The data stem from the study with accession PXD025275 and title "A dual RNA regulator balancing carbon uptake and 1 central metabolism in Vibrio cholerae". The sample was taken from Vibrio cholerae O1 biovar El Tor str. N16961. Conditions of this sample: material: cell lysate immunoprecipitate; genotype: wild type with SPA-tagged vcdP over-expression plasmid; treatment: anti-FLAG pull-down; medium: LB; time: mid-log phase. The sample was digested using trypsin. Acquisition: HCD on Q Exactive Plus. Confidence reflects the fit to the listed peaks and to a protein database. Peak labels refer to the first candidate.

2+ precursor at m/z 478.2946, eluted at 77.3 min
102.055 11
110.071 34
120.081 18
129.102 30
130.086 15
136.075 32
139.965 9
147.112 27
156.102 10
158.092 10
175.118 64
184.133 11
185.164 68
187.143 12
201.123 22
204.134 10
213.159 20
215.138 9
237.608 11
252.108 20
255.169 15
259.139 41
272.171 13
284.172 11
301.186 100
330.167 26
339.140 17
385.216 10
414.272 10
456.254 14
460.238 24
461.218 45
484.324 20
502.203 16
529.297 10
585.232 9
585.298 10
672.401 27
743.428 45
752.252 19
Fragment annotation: 147.112 = y1, 204.134 = y2, 301.186 = y3, 414.272 = y4, 529.297 = y5, 743.428 = y7, 213.159 = b2, 129.102 = y1-H2O, 130.086 = y1-NH3, 185.164 = a2, 330.167 = int(TLD)
Ranked matches:
1. IVTLDIPGK: confident, 99%
Monoisotopic mass: 954.5750 Da
Mass error: -0.4 ppm
Matched intensity: 39%
Cleavages seen: 6 of 8
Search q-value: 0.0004
Protein match: Ribosomal RNA large subunit methyltransferase H (rlmH, Q9KTF1)
Position in protein: 70-78
Protein's organism: Vibrio cholerae
Measured neutral mass: 954.575 Da
Order not fixed by the main ion series: I1-V2, T3-L4